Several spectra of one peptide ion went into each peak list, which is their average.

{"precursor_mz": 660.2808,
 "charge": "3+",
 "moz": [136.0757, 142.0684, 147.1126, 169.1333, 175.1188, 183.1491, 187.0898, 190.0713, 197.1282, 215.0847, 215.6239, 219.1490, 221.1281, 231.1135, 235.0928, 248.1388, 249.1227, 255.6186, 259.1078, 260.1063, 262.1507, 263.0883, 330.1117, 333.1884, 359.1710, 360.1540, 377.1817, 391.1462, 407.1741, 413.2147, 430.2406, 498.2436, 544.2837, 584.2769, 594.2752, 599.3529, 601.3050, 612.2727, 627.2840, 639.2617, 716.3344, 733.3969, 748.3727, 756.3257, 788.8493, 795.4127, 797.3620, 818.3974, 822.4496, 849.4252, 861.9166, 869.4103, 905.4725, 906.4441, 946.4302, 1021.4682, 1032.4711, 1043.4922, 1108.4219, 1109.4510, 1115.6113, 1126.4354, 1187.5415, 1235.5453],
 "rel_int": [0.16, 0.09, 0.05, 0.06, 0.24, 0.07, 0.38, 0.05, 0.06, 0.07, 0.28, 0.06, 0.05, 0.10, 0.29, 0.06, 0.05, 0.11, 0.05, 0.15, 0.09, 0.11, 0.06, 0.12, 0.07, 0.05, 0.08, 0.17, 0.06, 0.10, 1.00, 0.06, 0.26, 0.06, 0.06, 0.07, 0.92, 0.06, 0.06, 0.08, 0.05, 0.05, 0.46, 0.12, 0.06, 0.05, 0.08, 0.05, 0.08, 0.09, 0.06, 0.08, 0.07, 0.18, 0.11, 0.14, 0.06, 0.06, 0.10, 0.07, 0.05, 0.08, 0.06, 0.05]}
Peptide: MMQFM(+57.02)TMDGTFGNPASR (prob. 0.60); alternatively MMQFMTM(+57.02)DGTFGNPASR (prob. 0.35)
Species: Escherichia coli
Ions assigned, taking the likeliest candidate:
  175.1188 y(1)
  215.6239 y(4)(2+)
  221.1281 internal TF-CO
  231.1135 internal TF-H2O
  235.0928 a(2)
  249.1227 internal TF
  260.1063 internal MQ
  262.1507 y(2)
  263.0883 b(2)
  333.1884 y(3)
  391.1462 b(3)
  407.1741 internal MQF
  413.2147 y(4)-NH3
  430.2406 y(4)
  544.2837 y(5)
  584.2769 y(6)-NH3
  601.3050 y(6)
  627.2840 y(12)(2+)
  748.3727 y(7)
  849.4252 y(8)
  906.4441 y(9)
  1021.4682 y(10)
  1235.5453 y(12)-H2O

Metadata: Derived from Escherichia coli. Spectra were acquired by HCD fragmentation.